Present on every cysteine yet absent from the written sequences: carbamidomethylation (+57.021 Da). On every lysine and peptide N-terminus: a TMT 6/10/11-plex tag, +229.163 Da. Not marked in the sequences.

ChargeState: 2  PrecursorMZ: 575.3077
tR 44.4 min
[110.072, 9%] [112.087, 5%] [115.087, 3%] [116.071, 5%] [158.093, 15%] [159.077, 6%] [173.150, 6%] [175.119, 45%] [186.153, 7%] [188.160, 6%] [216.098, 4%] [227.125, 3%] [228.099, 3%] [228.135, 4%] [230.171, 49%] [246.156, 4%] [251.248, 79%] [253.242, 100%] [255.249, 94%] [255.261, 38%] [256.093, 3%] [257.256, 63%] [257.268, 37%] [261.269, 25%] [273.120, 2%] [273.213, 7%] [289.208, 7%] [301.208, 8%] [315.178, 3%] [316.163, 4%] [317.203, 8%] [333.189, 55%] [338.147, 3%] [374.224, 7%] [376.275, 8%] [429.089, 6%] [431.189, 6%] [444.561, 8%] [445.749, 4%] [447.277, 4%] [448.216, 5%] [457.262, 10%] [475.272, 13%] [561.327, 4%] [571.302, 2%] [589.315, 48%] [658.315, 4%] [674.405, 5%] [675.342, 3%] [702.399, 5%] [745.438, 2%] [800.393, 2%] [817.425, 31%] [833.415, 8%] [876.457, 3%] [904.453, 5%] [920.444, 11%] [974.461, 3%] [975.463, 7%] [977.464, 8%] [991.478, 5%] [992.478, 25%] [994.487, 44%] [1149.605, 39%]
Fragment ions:
  175.119 y1
  246.156 y2
  333.189 y3
  448.216 y4
  675.342 y6
  833.415 y8
  317.203 b1
  374.224 b2
  475.272 b3
  589.315 b4
  702.399 b5
  817.425 b6
  904.453 b7
  158.093 y1-NH3
  315.178 y3-H2O
  316.163 y3-NH3
  431.189 y4-NH3
  216.098 y4-NH3^2
  658.315 y6-NH3
  457.262 b3-H2O
  571.302 b4-H2O
  800.393 b6-NH3
  289.208 a1
  447.277 a3
  674.405 a5
  876.457 a7
  1149.605 p
  273.120 internal GTN
  112.087 R-NH3 immonium
  230.171 intact tag
Top candidate: SGTNLDSAR, probability 0.99
Calculated mass: 1148.5989 Da
Precursor mass error: +1.7 ppm
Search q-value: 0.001
Observed mass: 1148.601 Da
Residues whose order the peaks leave open: none

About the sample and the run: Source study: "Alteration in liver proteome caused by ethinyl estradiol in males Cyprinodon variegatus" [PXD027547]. Biological source: Cyprinodon variegatus. The study asks how the synthetic estrogen ethinyl estradiol changes the liver proteome of adult male sheepshead minnow. Fish were exposed to 100 ng/L ethinyl estradiol or a DMSO solvent control for 7 days. Five pools per treatment, each of three fish, were labelled in one TMT10-plex set and split into 8 fractions. The sample: run type: fraction series; material: liver; sex: male; TMT mix: 5 ethinyl estradiol 100 ng/L pools and 5 solvent control (DMSO) pools; time: 7 days exposure. Proteins were cut into peptides with trypsin. Instrument of acquisition: LTQ Orbitrap Elite.